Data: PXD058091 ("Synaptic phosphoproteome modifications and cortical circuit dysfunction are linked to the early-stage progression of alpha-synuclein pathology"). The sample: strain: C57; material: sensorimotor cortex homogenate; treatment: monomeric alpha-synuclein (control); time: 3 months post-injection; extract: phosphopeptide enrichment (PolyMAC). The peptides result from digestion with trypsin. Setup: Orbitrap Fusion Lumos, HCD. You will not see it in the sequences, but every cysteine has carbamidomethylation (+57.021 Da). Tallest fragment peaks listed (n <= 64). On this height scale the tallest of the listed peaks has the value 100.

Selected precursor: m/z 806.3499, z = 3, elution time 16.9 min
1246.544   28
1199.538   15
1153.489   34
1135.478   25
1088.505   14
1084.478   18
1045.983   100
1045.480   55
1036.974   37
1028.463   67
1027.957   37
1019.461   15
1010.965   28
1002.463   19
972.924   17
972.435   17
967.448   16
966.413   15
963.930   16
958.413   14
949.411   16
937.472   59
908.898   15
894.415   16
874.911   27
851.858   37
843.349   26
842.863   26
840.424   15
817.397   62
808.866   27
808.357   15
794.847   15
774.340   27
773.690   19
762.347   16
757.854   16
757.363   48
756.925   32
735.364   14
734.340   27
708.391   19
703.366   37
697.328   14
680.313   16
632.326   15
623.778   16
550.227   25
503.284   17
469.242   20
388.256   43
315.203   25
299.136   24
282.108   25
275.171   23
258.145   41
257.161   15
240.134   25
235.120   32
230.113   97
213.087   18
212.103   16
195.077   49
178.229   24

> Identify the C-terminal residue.
Lysine, written K.

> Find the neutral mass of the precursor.
Subtract 1.00728 from the m/z and multiply the result by 3: 2416.028 Da.

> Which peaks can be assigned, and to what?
{"y2 +QK": 275.171, "y3 +L": 388.256, "y4 +D": 503.284, "y5 +E": 632.326, "y6 +A": 703.366, "y7 +H": 840.424, "y8 +P": 937.472, "y8^2": 469.242, "y14^2": 817.397, "y15^2 +D": 874.911, "y17^2 +GQ": 967.448, "y18^2 +S": 1010.965, "b2 +TQ": 230.113, "y2-H2O": 257.161, "y2-NH3": 258.145, "y18-NH3^2": 1002.463, "y19-H3PO4^2": 1045.480, "b2-H2O": 212.103, "b2-NH3": 213.087, "b3-H3PO4": 299.136, "b15-H3PO4^2": 808.866, "b17-H3PO4^2": 908.898, "b18-H3PO4^2": 966.413, "prec-H3PO4^3": 773.690, "PHAED internal": 550.227, "y19-H3PO4^2+i": 1045.983}

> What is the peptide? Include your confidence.
- TQS[Phospho]SGQDGRPQEEPHAEDLQK, very likely
- TQSS[Phospho]GQDGRPQEEPHAEDLQK, long shot
The peaks do not settle the modification site.

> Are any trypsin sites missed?
Missed cleavages: none.

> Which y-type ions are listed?
y2, y3, y4, y5, y6, y7, y8, y14, y15, y17 and y18.

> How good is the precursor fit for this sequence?
That is an error of -0.6 ppm, since the calculated m/z is 806.3504.

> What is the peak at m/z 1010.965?
mz=1010.965; ion=y18^2; description=the last 18 residues (SGQDGRPQEEPHAEDLQK), charge 2+